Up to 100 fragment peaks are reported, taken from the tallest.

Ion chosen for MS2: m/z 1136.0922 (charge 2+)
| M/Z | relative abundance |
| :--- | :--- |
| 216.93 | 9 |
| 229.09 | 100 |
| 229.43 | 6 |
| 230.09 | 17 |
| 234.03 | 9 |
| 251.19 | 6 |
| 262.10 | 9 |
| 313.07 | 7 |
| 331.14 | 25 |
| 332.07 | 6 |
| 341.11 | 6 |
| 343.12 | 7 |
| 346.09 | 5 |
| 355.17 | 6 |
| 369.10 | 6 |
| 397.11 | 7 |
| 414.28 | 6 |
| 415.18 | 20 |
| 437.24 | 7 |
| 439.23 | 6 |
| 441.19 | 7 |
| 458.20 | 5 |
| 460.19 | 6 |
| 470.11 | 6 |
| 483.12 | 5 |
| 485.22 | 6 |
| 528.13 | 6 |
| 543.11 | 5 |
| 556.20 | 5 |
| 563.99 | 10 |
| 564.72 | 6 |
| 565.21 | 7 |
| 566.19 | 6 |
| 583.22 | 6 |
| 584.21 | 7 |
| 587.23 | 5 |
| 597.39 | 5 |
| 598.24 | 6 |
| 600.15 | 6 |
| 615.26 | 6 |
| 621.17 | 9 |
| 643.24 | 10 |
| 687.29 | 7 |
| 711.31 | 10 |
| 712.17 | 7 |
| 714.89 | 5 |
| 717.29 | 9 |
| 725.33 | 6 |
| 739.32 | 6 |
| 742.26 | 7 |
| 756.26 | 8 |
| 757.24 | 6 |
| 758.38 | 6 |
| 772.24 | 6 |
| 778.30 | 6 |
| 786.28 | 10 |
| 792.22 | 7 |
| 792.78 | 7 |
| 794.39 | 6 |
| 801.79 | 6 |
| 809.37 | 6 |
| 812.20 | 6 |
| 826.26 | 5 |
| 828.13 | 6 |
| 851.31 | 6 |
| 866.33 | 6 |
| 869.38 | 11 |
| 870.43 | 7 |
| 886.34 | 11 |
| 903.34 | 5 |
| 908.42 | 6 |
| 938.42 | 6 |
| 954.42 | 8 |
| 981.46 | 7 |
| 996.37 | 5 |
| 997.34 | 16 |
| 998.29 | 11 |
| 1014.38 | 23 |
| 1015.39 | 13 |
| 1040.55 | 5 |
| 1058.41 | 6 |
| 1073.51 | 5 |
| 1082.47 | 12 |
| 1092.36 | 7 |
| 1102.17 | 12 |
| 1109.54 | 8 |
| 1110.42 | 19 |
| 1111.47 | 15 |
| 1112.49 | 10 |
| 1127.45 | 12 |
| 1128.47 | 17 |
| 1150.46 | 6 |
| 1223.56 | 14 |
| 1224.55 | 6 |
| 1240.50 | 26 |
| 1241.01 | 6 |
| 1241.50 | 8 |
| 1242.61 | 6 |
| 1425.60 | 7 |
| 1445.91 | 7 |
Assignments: y2 (229.09); b4-18 (397.11); b4 (415.18); y4-18 (437.24); b5 (528.13); a6 (615.26); b6 (643.24); b7-18 (739.32); b8-17 (869.38); b8-17 13C (870.43); b8 (886.34); b9-18 (996.37); b9-17 (997.34); b9-17 13C (998.29); b9 (1014.38); b9 13C (1015.39); b10-18 (1109.54); b10-17 (1110.42); b10-17 13C (1111.47); b10 (1127.45); b11-17 (1223.56); b11-17 13C (1224.55); b11 (1240.50)
Putative peptide: LGDELDNEQLLVNFSELIPL - high, 99%
Mods: none; Intensity explained: 39%; Backbone bonds with an ion: 8 of 19; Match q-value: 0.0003; Species: Trichodesmium erythraeum; Residues the ladder does not order: L1-E4, N7-E8, V12-I18, P19-L20

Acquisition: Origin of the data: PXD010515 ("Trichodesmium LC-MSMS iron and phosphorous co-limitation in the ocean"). Sample source (organism): Trichodesmium erythraeum IMS101. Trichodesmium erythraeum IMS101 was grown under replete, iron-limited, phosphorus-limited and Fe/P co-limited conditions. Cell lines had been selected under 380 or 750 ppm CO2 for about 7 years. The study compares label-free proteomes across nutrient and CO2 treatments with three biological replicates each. Sample details: strain: IMS101. enzyme=trypsin. Acquisition instrument: Orbitrap Fusion. Fragment masses are of low resolution, good to about 0.5 m/z.